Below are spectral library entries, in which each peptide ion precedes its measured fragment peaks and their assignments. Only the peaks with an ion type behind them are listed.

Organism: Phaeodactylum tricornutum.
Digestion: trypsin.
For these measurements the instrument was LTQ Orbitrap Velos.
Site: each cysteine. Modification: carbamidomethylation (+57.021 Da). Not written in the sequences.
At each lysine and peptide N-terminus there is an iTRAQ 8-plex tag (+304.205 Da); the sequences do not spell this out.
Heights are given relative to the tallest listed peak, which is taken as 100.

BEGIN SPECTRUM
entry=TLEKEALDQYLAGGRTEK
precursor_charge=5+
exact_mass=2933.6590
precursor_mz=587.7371
101.071|2 "Imm-Q"
102.055|4 "Imm-E"
136.076|27 "Imm-Y"
157.133|2 "int(AL-CO)"
185.129|2 "int(AL)"
229.117|2 "int(LD)"
244.093|4 "int(DQ)"
249.159|1 "int(YL-CO)"
277.154|1 "int(YL)"
300.156|2 "int(ALD)"
305.209|5 "whole tag"
379.229|2 "y8^3+"
406.259|4 "b1"
447.769|2 "y5^2+"
451.315|8 "y1"
476.278|38 "y6^2+"
511.796|100 "y7^2+"
519.341|5 "b2"
540.842|12 "b4^2+"
562.349|4 "y2-H2O"
568.338|65 "y8^2+"
596.356|1 "b5-H2O^2+"
605.364|24 "b5^2+"
632.367|1 "b6-NH3^2+"
633.388|1 "int(KEA)"
640.882|32 "b6^2+"
648.380|3 "b3"
649.869|30 "y9^2+"
675.428|2 "int(LEK)"
688.419|1 "b7-H2O^2+"
697.425|17 "b7^2+"
705.386|5 "y10-NH3^2+"
713.899|8 "y10^2+"
754.938|21 "b8^2+"
762.906|2 "y11-NH3^2+"
771.413|11 "y11^2+"
810.459|2 "b9-NH3^2+"
818.967|44 "b9^2+"
827.959|3 "y12^2+"
828.455|3 "y12^2+ isotope"
863.467|2 "y13^2+"
891.493|1 "b10-H2O^2+"
891.997|2 "b10-H2O^2+ isotope"
900.500|21 "b10^2+"
END SPECTRUM
Reliability: 0.99

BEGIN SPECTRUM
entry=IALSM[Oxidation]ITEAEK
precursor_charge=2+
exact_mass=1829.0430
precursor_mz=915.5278
305.209|42 "whole tag"
344.160|6 "int(M[Oxidation]IT-H2O)"
362.173|3 "int(M[Oxidation]IT)"
390.298|21 "a1"
418.293|100 "b1"
419.197|3 "int(ALSM[Oxidation])"
451.315|40 "y1"
461.342|4 "a2"
489.330|65 "b2"
574.418|7 "a3"
580.356|12 "y2"
602.415|32 "b3"
651.394|19 "y3"
661.454|6 "a4"
671.435|8 "b4-H2O"
689.447|22 "b4"
772.483|15 "b5-CH4SO"
780.438|9 "y4"
836.481|10 "b5"
881.485|15 "y5"
885.568|8 "b6-CH4SO"
994.564|6 "y6"
1077.602|3 "y7-CH4SO"
1164.636|10 "y8-CH4SO"
1348.752|9 "y10-CH4SO"
1412.758|2 "y10"
END SPECTRUM
Reliability: 0.99

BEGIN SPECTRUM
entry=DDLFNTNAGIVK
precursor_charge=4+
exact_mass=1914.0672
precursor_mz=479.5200
188.101|3 "int(NT-CO)"
216.098|14 "int(NT)"
243.109|2 "int(NAG)"
262.117|3 "int(FN)"
275.695|17 "y2^2+"
287.133|4 "int(TNA)"
305.208|8 "whole tag"
344.157|2 "int(TNAG)"
401.175|4 "int(NTNA)"
420.238|7 "b1"
451.315|100 "y1"
477.203|2 "int(FNTN)"
535.263|54 "b2"
550.382|57 "y2"
620.355|3 "a3"
634.369|2 "y9^2+"
648.346|53 "b3"
663.471|4 "y3"
720.488|14 "y4"
791.525|4 "y5"
795.415|21 "b4"
909.455|13 "b5"
1010.502|4 "b6"
1235.574|5 "b9-NH3"
1252.607|14 "b9"
END SPECTRUM
Reliability: 0.99

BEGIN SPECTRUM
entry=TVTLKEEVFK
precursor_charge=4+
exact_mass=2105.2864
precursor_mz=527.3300
102.055|18 "Imm-E"
299.695|25 "y2^2+"
406.257|13 "b1"
451.315|89 "y1"
505.326|18 "b2"
576.380|62 "b5^2+"
588.360|19 "b3-H2O"
598.383|100 "y2"
606.373|28 "b3"
640.902|34 "b6^2+"
647.434|6 "int(TLK)"
694.421|18 "y6^2+"
697.453|27 "y3"
705.423|86 "b7^2+"
750.969|5 "y7^2+"
754.955|43 "b8^2+"
801.490|10 "y8^2+"
826.498|9 "y4"
955.538|7 "y5"
END SPECTRUM
Reliability: 0.99